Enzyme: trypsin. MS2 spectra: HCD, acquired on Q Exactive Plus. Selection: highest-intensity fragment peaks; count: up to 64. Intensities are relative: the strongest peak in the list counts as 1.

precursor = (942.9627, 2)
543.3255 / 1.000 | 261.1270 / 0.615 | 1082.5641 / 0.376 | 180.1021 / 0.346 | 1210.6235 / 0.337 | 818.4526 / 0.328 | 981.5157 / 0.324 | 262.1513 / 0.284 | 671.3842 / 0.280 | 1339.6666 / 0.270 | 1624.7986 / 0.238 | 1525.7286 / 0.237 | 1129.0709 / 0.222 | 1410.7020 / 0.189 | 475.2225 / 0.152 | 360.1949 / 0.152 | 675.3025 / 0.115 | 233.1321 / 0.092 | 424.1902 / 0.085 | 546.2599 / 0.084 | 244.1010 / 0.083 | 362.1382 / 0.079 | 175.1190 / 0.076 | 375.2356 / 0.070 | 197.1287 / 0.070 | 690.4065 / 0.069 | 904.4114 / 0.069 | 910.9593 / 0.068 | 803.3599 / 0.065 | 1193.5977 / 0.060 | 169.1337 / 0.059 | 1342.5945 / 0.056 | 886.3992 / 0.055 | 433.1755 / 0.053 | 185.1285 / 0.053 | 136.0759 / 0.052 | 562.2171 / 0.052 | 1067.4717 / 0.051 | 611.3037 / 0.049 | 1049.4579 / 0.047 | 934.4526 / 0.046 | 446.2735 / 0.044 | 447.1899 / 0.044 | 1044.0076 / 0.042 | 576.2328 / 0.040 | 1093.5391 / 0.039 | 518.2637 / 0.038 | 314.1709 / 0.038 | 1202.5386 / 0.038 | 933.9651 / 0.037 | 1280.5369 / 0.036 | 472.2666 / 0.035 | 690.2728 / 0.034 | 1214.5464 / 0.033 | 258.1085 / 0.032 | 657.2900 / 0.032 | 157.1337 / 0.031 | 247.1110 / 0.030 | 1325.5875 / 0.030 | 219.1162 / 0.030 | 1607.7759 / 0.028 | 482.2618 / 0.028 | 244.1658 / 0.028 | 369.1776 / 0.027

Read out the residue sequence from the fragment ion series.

Precursor at m/z 942.9627 and 2+, hence neutral mass 1883.911 Da.

y fragments, read from the C-terminus, starting with one water and one proton (19.018):
y1 175.1190: +156.1012 = R
y2 262.1513: +87.0323 = S
y3 375.2356: +113.0843 = L/I
y4 446.2735: +71.0379 = A
y5 543.3255: +97.0520 = P
y6 671.3842: +128.0587 = Q
y7 818.4526: +147.0684 = F
y8 981.5157: +163.0631 = Y
y9 1082.5641: +101.0484 = T
y10 1210.6235: +128.0594 = Q
y11 1339.6666: +129.0431 = E
y12 1410.7020: +71.0354 = A
y13 1525.7286: +115.0266 = D
y14 1624.7986: +99.0700 = V
The whole peptide (MH+) lies 260.12 above the last y ion, matching a mass that would fit L/I + M(+15.99), or P + Y

The b series is read from the N-terminus and starts from a proton (1.007):
b2 261.1270: +260.1197 = a mass that would fit L/I + M(+15.99), or P + Y
b3 360.1949: +99.0679 = V
b4 475.2225: +115.0276 = D
b5 546.2599: +71.0374 = A
b6 675.3025: +129.0426 = E
b7 803.3599: +128.0574 = Q
b8 904.4114: +101.0515 = T
b9 1067.4717: +163.0603 = Y
b10 1214.5464: +147.0747 = F
b11 1342.5945: +128.0481 = Q

What the steps support is [260.1197]VDAEQTYFQPALSR; they leave the rest open. Read L as L or I.

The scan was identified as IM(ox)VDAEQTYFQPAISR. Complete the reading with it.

IM(ox) accounts for the 260.1197 gap (calc. 260.119).
Whole peptide: calculated 1883.909 Da, measured 1883.911.

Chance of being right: 0.99
Marked peaks: 136.0759: imm. Y, 157.1337: internal-AI-CO, 175.1190: y1, 185.1285: internal-AI, 197.1287: b2-CH4SO, 219.1162: internal-M(ox)V-CO, 233.1321: a2, 247.1110: internal-M(ox)V, 258.1085: internal-EQ, 261.1270: b2, 262.1513: y2, 360.1949: b3, 362.1382: internal-M(ox)VD, 375.2356: y3, 433.1755: internal-M(ox)VDA, 446.2735: y4, 475.2225: b4, 482.2618: y8-H2O^2+, 518.2637: a5, 543.3255: y5, 546.2599: b5, 611.3037: b6-CH4SO, 657.2900: b6-H2O, 671.3842: y6, 675.3025: b6, 803.3599: b7, 818.4526: y7, 886.3992: b8-H2O, 904.4114: b8, 910.9593: parent-CH4SO^2+, 933.9651: parent-H2O^2+, 934.4526: parent-NH3^2+, 981.5157: y8, 1049.4579: b9-H2O, 1067.4717: b9, 1082.5641: y9, 1193.5977: y10-NH3, 1210.6235: y10, 1214.5464: b10, 1339.6666: y11, 1342.5945: b11, 1410.7020: y12, 1525.7286: y13, 1607.7759: y14-NH3, 1624.7986: y14